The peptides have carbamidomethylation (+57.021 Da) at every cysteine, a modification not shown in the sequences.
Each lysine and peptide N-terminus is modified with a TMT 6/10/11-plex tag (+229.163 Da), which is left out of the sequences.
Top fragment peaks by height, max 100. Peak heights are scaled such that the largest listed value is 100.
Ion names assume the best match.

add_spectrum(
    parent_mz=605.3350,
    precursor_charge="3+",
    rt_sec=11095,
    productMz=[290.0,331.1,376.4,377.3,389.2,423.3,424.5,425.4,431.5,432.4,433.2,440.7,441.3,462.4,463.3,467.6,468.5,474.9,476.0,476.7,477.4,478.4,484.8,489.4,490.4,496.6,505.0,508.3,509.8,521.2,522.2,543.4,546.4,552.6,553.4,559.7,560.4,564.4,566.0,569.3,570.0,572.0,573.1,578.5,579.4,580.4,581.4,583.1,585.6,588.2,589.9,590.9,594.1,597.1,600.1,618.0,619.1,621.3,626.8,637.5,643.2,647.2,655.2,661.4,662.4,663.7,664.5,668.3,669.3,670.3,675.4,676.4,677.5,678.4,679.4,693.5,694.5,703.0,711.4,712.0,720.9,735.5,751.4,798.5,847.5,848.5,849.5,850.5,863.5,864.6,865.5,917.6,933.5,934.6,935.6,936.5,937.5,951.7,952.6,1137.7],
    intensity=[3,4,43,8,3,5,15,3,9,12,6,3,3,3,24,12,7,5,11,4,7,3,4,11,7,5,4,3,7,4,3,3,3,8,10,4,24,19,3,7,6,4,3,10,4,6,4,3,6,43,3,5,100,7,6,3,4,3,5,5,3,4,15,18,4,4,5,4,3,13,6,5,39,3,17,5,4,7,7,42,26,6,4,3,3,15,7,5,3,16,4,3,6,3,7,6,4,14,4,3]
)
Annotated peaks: -
Peptide: no confident match
Neutral mass: 1812.983 Da

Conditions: Sample source (organism): Homo sapiens. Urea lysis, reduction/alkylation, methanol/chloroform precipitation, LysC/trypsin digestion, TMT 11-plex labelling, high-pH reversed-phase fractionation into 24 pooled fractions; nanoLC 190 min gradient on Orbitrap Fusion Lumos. The protease used was trypsin. Tandem mass spectra were obtained on Orbitrap Fusion Lumos by means of CID fragmentation. The fragment scans are low resolution (about ±0.5 m/z).